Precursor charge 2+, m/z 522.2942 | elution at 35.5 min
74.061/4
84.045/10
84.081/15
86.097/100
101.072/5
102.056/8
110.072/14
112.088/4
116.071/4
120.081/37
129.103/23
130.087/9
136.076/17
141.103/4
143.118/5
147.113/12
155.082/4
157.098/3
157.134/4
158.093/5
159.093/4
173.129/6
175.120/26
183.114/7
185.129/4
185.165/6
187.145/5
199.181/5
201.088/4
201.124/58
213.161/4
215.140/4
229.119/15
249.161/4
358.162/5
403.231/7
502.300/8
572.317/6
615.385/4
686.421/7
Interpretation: DLEALVLDR (prob. 99%)
Modifications: none; Formula: C45H78N12O16; Calculated monoisotopic mass: 1042.5659 Da; Bonds covered: 6 of 8; Protein match: Phosphoglucomutase 1 (PGM1, H0VZZ5); Protein's organism: Cavia porcellus; Neutral mass: 1042.574 Da
Matched peaks: imm(E-H2O) = 84.045, imm(L/I) = 86.097, imm(E) = 102.056, imm(R-NH3) = 112.088, internal-AL-CO = 157.134, y1-NH3 = 158.093, y1 = 175.120, internal-AL = 185.129, internal-LV-CO = 185.165, internal-EA = 201.088, a2 = 201.124, internal-LV = 213.161, b2 = 229.119, b3 = 358.162, y3 = 403.231, y4 = 502.300, y5 = 615.385, y6 = 686.421

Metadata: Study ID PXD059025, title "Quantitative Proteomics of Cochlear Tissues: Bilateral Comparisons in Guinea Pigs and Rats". Species listed for the study: Rattus norvegicus and Cavia porcellus. Sample details: run type: fraction series; material: cochlea (whole tissue); health: healthy; extract: SDS-PAGE in-gel trypsin digest; fraction: gel slice 4. Digest: trypsin. Spectra were acquired by HCD fragmentation; the instrument was Q Exactive.